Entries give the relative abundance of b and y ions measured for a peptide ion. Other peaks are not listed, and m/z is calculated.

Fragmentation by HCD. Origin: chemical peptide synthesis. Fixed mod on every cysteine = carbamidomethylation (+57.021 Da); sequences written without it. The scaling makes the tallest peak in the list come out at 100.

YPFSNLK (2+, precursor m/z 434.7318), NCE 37
147.113, int 31 y1
260.197, int 26 y2
261.123, int 6 b2
353.200, int 35 y6^2
374.240, int 18 y3
461.272, int 70 y4
608.340, int 100 y5
705.393, int 29 y6

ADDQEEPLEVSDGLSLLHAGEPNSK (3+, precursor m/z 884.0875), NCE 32
147.113, int 5 y1
187.071, int 18 b2
234.145, int 10 y2
302.098, int 26 b3
348.188, int 3 y3
420.204, int 6 y8^2
430.157, int 22 b4
445.241, int 73 y4
476.746, int 1 y9^2
559.199, int 27 b5
574.283, int 3 y5
576.804, int 6 y11^2
631.305, int 29 y6
633.346, int 2 y12^2
661.857, int 13 y13^2
688.242, int 15 b6
702.342, int 38 y7
719.370, int 5 y14^2
762.886, int 28 y15^2
812.420, int 26 y16^2
839.401, int 49 y8
876.942, int 25 y17^2
933.484, int 9 y18^2
952.485, int 21 y9
982.010, int 100 y19^2
1027.422, int 3 b9
1046.531, int 10 y20^2
1065.569, int 11 y10
1103.511, int 2 b21^2
1111.053, int 4 y21^2
1152.601, int 33 y11
1265.685, int 5 y12
1322.706, int 24 y13
1437.733, int 11 y14
1524.765, int 31 y15
1623.834, int 11 y16
1752.876, int 4 y17
1865.960, int 1 y18

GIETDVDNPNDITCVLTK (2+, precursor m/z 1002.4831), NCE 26
171.113, int 21 b2
248.160, int 15 y2
361.245, int 25 y3
401.203, int 9 b4
516.230, int 11 b5
580.803, int 6 y10^2
615.298, int 16 b6
620.344, int 9 y5
721.391, int 33 y6
730.325, int 9 b7
834.475, int 12 y7
1160.598, int 100 y10
1274.641, int 23 y11
1389.668, int 48 y12
1488.736, int 12 y13
1603.763, int 7 y14

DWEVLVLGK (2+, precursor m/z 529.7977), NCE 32
147.113, int 7 y1
204.134, int 41 y2
265.189, int 1 y5^2
302.114, int 83 b2
314.723, int 1 y6^2
317.218, int 75 y3
416.287, int 36 y4
431.156, int 33 b3
472.284, int 1 y8^2
529.371, int 49 y5
530.225, int 9 b4
628.439, int 60 y6
643.309, int 4 b5
742.377, int 1 b6
757.482, int 100 y7
943.561, int 1 y8